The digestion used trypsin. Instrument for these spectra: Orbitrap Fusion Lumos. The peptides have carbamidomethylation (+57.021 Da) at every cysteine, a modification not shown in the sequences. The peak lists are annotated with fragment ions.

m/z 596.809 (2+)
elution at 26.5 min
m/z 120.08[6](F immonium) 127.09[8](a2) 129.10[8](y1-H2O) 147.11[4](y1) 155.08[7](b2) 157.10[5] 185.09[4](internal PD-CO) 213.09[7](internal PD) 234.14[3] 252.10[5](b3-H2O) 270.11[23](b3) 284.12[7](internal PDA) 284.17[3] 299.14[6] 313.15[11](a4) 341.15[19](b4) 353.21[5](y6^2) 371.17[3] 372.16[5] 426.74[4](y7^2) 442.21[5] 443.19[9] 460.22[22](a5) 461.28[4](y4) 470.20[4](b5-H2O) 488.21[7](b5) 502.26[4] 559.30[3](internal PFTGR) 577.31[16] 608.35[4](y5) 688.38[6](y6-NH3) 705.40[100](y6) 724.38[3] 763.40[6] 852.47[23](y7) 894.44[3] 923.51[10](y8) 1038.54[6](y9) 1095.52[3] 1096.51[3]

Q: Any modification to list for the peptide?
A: Nope.

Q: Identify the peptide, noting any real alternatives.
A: GPDAFPFTGRK
How sure: 0.99

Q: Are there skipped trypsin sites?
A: Missed after R10; count 1.

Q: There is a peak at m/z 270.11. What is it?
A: Peak m/z 270.11 -> b3: the first 3 residues (GPD), charge 1+.

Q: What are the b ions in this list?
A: b2, b3, b4 and b5.